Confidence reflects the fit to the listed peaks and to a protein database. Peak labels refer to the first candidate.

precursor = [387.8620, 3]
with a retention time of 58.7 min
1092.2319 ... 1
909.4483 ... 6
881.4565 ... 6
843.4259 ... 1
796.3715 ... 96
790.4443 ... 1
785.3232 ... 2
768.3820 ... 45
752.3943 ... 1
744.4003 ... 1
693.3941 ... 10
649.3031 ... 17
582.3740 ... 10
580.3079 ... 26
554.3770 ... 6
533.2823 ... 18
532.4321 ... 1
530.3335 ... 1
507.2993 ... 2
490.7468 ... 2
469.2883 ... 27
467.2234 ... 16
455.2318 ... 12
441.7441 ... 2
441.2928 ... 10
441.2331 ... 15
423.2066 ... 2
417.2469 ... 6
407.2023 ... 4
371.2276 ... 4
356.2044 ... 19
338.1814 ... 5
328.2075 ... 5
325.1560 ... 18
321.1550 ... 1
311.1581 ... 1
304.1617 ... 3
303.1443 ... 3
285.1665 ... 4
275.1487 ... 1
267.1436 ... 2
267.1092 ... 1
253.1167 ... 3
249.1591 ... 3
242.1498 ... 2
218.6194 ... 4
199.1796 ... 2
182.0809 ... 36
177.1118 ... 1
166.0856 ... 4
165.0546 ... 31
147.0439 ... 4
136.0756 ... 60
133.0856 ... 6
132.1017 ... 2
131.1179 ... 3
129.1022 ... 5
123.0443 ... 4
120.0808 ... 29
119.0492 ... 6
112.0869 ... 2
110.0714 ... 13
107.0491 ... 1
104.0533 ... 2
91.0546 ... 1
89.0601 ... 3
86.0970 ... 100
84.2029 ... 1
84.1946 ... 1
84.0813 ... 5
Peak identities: y1 (182.0809); y2 (253.1167); b2 (267.1092); b3 (423.2066); b5 (649.3031); b5 2+ (325.1560); b6 (796.3715); b7 (909.4483); b7 2+ (455.2318); b8 2+ (490.7468); a6 (768.3820); a7 (881.4565); L/I immonium (86.0970); H immonium (110.0714); R-NH3 immonium (112.0869); F immonium (120.0808); Y immonium (136.0756)
Putative IDs:
1) HERPEFIAY: 0.99
Calculated mass: 1160.5615 Da | Error: +2.3 ppm | Intensity explained: 60% | Bonds covered: 6 of 8 | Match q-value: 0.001 | Source protein: Cytochrome c oxidase subunit 6A1, mitochondrial (COX6A1, P12074) | Protein positions: 66-74 | Measured neutral mass: 1160.564 Da | Residues whose order the peaks leave open: H1-E2, P4-E5
Probably co-isolated: RQALLIERY (3+), giving b2 (285.1665); y2 (338.1814); b3 (356.2044); y3 (467.2234); b4 (469.2883); y4 (580.3079); b5 (582.3740); y5 (693.3941)

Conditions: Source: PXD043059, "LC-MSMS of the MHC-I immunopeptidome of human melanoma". Species of origin: Homo sapiens. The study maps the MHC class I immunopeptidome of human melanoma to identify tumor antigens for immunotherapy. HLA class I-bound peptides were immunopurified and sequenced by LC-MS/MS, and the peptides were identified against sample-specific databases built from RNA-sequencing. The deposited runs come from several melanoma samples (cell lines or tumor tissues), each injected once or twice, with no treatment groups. The sample: extract: MHC class I immunoprecipitated peptides. Take into account that no protease digestion was applied to these peptides. Which instrument? orbitrap.